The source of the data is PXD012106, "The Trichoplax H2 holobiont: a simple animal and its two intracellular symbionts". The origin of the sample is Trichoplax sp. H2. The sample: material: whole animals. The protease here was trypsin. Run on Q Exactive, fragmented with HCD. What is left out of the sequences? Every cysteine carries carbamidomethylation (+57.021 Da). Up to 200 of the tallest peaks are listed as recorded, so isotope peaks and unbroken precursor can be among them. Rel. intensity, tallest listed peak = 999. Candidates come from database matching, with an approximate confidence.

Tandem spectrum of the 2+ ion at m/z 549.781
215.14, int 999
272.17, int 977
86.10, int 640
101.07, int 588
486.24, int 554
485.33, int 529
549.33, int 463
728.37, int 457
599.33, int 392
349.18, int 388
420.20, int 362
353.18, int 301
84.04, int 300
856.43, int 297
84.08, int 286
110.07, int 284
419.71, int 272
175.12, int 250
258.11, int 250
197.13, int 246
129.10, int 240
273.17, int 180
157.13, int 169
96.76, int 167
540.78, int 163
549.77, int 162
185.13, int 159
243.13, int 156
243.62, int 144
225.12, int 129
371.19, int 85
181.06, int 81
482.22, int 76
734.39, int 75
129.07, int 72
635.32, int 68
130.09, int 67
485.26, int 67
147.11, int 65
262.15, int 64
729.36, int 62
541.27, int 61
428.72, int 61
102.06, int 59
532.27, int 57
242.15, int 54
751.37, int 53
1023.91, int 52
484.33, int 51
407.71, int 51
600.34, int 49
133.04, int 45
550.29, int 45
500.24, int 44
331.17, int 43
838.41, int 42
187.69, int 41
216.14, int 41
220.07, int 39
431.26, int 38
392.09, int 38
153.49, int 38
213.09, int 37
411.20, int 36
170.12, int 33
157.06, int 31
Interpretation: EIQELHSSR
Confidence in the match: 0.99
PTMs: none; Backbone bonds with an ion: 8 of 8; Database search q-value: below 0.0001; Precursor neutral mass: 1097.547 Da
Peak annotations: a2 at 215.14, imm. L/I at 86.10, imm. Q at 101.07, y4 at 486.24, y6 at 728.37, y5 at 599.33, y3 at 349.18, y7-17^2 at 420.20, b3-18 at 353.18, imm. E-18 at 84.04, y7 at 856.43, imm. H at 110.07, y7-18^2 at 419.71, y1 at 175.12, int QE at 258.11, prec-18^2 at 540.78, b2 at 243.13, y4^2 at 243.62, b2-18 at 225.12, b3 at 371.19, b4-18 at 482.22, y8^2 at 485.26, y2 at 262.15, y6 iso1 at 729.36, y7^2 at 428.72, a1 at 102.06, int IQ at 242.15, b4 at 500.24, y3-18 at 331.17, y7-18 at 838.41